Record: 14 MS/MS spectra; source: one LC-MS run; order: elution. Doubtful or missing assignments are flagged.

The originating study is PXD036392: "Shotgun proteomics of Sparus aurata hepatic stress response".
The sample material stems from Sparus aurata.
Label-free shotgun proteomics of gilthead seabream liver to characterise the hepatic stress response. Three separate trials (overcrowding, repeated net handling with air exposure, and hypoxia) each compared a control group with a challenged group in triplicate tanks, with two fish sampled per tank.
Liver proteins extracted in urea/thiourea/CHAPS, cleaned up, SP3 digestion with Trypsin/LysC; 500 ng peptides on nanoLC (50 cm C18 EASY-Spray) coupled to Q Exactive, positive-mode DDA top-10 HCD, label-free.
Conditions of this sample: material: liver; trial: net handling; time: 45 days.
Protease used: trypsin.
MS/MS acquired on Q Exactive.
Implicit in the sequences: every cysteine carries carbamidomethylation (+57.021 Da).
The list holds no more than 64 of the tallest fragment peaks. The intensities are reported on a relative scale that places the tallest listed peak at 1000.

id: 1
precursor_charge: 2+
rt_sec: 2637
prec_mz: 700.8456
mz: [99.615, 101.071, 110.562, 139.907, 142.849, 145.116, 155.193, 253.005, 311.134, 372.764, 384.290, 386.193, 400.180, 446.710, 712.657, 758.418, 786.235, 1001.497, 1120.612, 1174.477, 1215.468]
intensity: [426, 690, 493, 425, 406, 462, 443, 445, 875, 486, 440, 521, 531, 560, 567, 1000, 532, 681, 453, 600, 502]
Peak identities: 758.418 -> y(7), 1001.497 -> y(10), 400.180 -> b(4), 311.134 -> b(3)-H2O, 101.071 -> immonium Q
Leading candidate: EAQAAGDPVACAIK
Assignment confidence: about even, 60%
Precursor neutral mass: 1399.677 Da

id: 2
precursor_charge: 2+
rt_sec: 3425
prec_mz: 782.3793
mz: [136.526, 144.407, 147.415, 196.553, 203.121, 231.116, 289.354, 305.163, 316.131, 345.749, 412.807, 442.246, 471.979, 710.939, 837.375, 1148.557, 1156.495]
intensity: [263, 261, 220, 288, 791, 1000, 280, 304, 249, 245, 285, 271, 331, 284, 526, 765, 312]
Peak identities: 837.375 -> y(7), 1148.557 -> y(10), 231.116 -> b(2), 203.121 -> a(2)
Leading candidate: MVGQPTLTCDINSK
Assignment confidence: about even, 60%
Precursor neutral mass: 1562.744 Da

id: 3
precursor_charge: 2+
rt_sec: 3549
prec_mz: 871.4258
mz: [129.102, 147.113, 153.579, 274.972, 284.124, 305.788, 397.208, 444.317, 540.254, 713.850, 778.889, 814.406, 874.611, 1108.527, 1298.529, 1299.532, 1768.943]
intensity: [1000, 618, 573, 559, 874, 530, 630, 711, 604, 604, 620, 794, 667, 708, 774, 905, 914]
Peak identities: 147.113 -> y(1), 444.317 -> y(4), 284.124 -> b(3), 397.208 -> b(4), 1298.529 -> b(11), 129.102 -> y(1)-H2O, 1299.532 -> b(11) isotope
Leading candidate: DAPLPCDREEDIAIK
Assignment confidence: highly likely, 90%
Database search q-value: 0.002; Precursor neutral mass: 1740.837 Da

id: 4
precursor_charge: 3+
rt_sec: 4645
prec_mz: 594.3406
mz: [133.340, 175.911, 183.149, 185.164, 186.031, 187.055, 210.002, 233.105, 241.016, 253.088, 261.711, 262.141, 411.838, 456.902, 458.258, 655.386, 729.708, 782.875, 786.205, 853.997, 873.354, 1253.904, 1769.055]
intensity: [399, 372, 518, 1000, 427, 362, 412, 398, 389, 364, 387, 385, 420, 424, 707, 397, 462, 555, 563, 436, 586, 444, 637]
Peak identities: 262.141 -> y(2), 458.258 -> y(4), 655.386 -> y(12)^2, 185.164 -> a(2)
Leading candidate: LVDGSPIEVTLAKPVDK
Assignment confidence: about even, 60%
Precursor neutral mass: 1780.000 Da

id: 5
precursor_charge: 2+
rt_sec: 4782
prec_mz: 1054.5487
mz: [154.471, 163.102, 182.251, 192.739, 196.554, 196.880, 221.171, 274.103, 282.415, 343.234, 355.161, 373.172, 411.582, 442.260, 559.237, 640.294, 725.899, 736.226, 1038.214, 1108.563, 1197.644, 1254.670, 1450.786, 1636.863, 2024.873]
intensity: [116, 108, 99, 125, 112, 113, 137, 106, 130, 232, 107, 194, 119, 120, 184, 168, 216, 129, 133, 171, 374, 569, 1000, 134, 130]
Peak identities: 343.234 -> y(3), 1197.644 -> y(12), 1254.670 -> y(13), 1450.786 -> y(15), 725.899 -> y(15)^2, 1636.863 -> y(17), 373.172 -> b(4), 355.161 -> b(4)-H2O, 640.294 -> b(7)-H2O, 274.103 -> int GDT
Leading candidate: VGDTVDAPVGPSSIAAQEAPVK
Assignment confidence: highly likely, 90%
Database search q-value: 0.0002; Precursor neutral mass: 2107.083 Da

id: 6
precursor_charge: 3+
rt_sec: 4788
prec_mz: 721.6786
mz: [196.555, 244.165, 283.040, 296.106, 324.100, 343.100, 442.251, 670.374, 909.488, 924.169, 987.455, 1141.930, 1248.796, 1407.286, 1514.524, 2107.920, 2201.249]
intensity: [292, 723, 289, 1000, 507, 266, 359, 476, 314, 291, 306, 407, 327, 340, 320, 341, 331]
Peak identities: 244.165 -> y(2), 670.374 -> y(6), 324.100 -> b(2), 296.106 -> a(2)
Leading candidate: CYITSQNHGFAVDPDTLPK
Assignment confidence: about even, 60%
Precursor neutral mass: 2162.014 Da

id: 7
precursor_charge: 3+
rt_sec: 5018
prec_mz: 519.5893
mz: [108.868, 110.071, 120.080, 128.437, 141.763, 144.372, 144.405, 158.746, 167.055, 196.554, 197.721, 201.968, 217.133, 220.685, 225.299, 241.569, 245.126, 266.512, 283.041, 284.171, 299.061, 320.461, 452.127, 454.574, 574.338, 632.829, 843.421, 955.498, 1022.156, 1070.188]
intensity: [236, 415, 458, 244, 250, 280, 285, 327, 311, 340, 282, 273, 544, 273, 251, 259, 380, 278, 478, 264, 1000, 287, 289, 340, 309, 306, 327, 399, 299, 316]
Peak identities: 284.171 -> y(2), 955.498 -> y(8), 110.071 -> immonium H, 120.080 -> immonium F
Leading candidate: ENNPFLGIDCLHK
Assignment confidence: about even, 60%
Precursor neutral mass: 1555.746 Da

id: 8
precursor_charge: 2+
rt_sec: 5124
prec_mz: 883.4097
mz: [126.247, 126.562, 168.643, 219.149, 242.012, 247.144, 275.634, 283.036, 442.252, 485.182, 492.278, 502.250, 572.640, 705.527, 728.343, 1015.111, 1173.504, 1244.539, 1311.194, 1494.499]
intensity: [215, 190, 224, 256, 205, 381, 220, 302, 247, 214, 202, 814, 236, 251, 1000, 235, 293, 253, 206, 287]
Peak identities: 502.250 -> y(4), 728.343 -> y(6), 1173.504 -> y(10), 1244.539 -> y(11), 247.144 -> b(2), 219.149 -> a(2), 485.182 -> int EPEE
Leading candidate: VFFQAACDVPEPEEK
Assignment confidence: highly likely, 90%
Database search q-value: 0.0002; Precursor neutral mass: 1764.805 Da

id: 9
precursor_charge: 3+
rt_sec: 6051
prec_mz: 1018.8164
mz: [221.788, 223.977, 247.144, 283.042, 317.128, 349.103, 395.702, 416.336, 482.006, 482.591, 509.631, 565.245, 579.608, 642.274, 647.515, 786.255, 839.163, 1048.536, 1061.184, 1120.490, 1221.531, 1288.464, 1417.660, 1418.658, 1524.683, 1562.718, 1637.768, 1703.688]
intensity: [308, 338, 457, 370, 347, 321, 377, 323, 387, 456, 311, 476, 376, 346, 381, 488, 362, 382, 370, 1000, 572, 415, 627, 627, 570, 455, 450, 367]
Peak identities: 565.245 -> y(5), 1120.490 -> y(11), 1221.531 -> y(12), 1417.660 -> y(14), 247.144 -> b(2), 1524.683 -> b(13), 1637.768 -> b(14), 1418.658 -> y(14) isotope
Leading candidate: VFIFQACRGDQSDIPVTPCAAGVSESDK
Assignment confidence: about even, 60%
Precursor neutral mass: 3053.427 Da

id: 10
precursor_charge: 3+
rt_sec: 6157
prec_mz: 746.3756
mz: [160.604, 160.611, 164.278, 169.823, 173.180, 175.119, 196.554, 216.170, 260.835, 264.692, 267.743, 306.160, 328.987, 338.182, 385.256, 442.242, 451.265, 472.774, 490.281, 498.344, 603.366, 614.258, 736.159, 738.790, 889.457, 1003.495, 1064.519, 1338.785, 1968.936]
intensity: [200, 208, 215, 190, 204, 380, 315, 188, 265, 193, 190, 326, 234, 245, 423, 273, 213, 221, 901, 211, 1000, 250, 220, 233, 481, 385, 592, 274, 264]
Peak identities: 175.119 -> y(1), 306.160 -> y(2), 490.281 -> y(4), 603.366 -> y(5), 889.457 -> y(8), 1003.495 -> y(9), 451.265 -> b(4), 1064.519 -> b(10), 338.182 -> int TVH, 614.258 -> int PGWTGD
Leading candidate: ITVHPGWTGDLGNGNDIAIMR
Assignment confidence: highly likely, 90%
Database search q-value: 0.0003; Precursor neutral mass: 2236.105 Da

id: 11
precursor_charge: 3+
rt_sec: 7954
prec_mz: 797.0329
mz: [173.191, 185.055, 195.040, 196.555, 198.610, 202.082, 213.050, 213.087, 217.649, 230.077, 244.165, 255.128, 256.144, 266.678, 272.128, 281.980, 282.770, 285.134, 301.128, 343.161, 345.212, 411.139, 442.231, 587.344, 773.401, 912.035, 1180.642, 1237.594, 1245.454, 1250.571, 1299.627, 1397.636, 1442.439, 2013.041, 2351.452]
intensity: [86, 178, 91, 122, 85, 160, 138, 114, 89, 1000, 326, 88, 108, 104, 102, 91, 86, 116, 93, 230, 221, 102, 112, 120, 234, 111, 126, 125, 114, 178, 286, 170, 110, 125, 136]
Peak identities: 244.165 -> y(2), 345.212 -> y(3), 587.344 -> y(5), 773.401 -> y(7), 1250.571 -> y(11), 1397.636 -> y(12), 230.077 -> b(2), 343.161 -> b(3), 442.231 -> b(4), 213.050 -> b(2)-NH3, 202.082 -> a(2), 285.134 -> int HF, 301.128 -> int YH
Leading candidate: DNIVSYYHFSCVMADIETPK
Assignment confidence: highly likely, 90%
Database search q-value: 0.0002; Precursor neutral mass: 2388.077 Da

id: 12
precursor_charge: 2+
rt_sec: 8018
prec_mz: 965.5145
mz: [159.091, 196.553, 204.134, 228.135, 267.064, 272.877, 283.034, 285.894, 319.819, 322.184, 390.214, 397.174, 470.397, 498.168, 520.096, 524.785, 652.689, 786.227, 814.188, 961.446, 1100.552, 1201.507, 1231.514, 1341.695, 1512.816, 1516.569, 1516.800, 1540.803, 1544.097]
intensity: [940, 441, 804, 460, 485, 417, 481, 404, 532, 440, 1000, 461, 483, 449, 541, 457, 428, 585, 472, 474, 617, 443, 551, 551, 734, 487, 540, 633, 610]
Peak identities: 204.134 -> y(2), 390.214 -> y(3), 1516.800 -> y(14), 228.135 -> b(2), 1540.803 -> b(14), 1512.816 -> a(14), 159.091 -> immonium W
Leading candidate: VQWTDAERAAIVSLWGK
Assignment confidence: highly likely, 90%
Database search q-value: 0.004; Precursor neutral mass: 1929.014 Da

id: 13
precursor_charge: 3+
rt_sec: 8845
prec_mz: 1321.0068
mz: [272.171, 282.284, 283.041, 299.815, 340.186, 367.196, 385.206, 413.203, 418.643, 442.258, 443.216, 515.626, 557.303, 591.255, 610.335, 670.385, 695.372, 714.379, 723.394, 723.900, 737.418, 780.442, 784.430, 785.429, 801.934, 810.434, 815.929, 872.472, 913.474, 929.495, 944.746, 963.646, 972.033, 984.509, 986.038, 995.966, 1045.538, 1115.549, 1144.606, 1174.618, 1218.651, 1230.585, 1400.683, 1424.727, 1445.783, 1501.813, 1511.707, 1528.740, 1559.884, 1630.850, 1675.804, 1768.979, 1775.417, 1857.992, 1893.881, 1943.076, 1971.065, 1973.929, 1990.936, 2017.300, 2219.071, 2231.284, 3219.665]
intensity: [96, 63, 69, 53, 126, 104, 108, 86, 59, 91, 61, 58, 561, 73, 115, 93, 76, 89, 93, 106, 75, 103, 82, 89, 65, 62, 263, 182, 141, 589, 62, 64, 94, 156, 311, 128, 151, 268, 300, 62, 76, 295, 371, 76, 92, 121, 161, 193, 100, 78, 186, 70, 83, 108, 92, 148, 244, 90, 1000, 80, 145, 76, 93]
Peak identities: 272.171 -> y(2), 557.303 -> y(5), 670.385 -> y(6), 784.430 -> y(7), 913.474 -> y(8), 984.509 -> y(9), 1115.549 -> y(10), 1230.585 -> y(11), 1400.683 -> y(13), 1528.740 -> y(14), 1675.804 -> y(15), 1893.881 -> y(17), 1990.936 -> y(18), 995.966 -> y(18)^2, 413.203 -> b(4), 1045.538 -> b(9), 1144.606 -> b(10), 1501.813 -> b(13), 1630.850 -> b(14), 815.929 -> b(14)^2, 872.472 -> b(15)^2, 1857.992 -> b(16), 929.495 -> b(16)^2, 1971.065 -> b(17), 986.038 -> b(17)^2, 1511.707 -> y(14)-NH3, 385.206 -> a(4), 1943.076 -> a(17), 340.186 -> int PIE, 591.255 -> int PSMFQ, 714.379 -> int PFLEIN
Leading candidate: (-17.03)-QTSIPIEHRVPFLEINIPSMFQGIDMAENLPTSPR
Assignment confidence: almost certain, 99%
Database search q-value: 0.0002; Precursor neutral mass: 3959.999 Da

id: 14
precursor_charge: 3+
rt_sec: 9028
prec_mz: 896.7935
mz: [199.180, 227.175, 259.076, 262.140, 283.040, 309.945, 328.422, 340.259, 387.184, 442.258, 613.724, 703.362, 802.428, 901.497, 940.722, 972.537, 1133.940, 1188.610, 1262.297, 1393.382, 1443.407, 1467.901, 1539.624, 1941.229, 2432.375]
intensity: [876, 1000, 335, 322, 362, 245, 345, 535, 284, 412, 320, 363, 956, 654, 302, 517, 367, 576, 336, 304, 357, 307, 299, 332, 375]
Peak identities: 262.140 -> y(2), 703.362 -> y(6), 802.428 -> y(7), 901.497 -> y(8), 972.537 -> y(9), 1188.610 -> y(11), 227.175 -> b(2), 340.259 -> b(3), 199.180 -> a(2)
Leading candidate: ILLLDMATSALDNESEAVVQEALDK
Assignment confidence: highly likely, 90%
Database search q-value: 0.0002; Precursor neutral mass: 2687.359 Da